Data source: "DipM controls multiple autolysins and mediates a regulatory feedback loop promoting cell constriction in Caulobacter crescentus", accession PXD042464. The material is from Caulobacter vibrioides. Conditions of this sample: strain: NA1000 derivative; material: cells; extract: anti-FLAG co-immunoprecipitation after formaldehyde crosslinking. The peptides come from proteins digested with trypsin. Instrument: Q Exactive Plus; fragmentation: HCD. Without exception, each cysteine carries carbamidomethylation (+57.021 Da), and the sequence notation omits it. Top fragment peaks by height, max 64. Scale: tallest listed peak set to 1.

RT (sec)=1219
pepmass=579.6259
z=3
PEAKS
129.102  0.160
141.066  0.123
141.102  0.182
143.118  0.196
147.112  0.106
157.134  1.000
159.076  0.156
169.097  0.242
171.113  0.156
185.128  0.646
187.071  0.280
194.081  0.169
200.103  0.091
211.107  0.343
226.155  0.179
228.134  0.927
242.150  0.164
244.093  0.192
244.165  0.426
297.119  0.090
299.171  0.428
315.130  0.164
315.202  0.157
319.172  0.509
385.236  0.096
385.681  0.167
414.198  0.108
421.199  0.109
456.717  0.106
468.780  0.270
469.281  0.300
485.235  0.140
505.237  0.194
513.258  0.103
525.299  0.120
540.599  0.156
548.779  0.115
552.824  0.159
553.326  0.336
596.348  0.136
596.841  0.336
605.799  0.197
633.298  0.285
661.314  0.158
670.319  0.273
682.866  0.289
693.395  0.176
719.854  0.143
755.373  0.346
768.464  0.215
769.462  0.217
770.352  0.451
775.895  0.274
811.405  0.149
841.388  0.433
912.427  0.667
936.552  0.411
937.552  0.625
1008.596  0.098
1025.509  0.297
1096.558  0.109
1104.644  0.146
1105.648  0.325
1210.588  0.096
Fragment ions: y3 319.172; y5 505.237; y6 633.298; y7 770.352; y7²⁺ 385.681; y8 841.388; y8²⁺ 421.199; y9 912.427; y9²⁺ 456.717; y10 1025.509; y10²⁺ 513.258; y11 1096.558; y11²⁺ 548.779; y12 1210.588; y12²⁺ 605.799; y13²⁺ 670.319; y14²⁺ 719.854; y15²⁺ 755.373; b2 228.134; b3 299.171; y13-H2O²⁺ 661.314; b2-NH3 211.107; int(ENA-H2O) 297.119; int(ENA) 315.130; int(AVEN) 414.198
Peptide call: VQAVENALAAHQADSGR (confidence 0.99)
PTMs: none
Calculated monoisotopic mass: 1735.8602 Da
Backbone bonds with an ion: 12 of 16
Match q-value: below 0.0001
Protein: Intermediate filament-like cell shape determinant creS (creS, A0A0H3CD98)
Location: 248-264
Precursor neutral mass: 1735.856 Da
Residues whose order the peaks leave open: V1-Q2, A13-D14, S15-R17
Probable co-eluting peptide: LAGEGDSPAPAPKVEAPK (3+, m/z 578.64): y1 147.112; b2 185.128; b3 242.150; y2 244.165; y3 315.202; y7 768.464; y9 936.552; y11 1104.644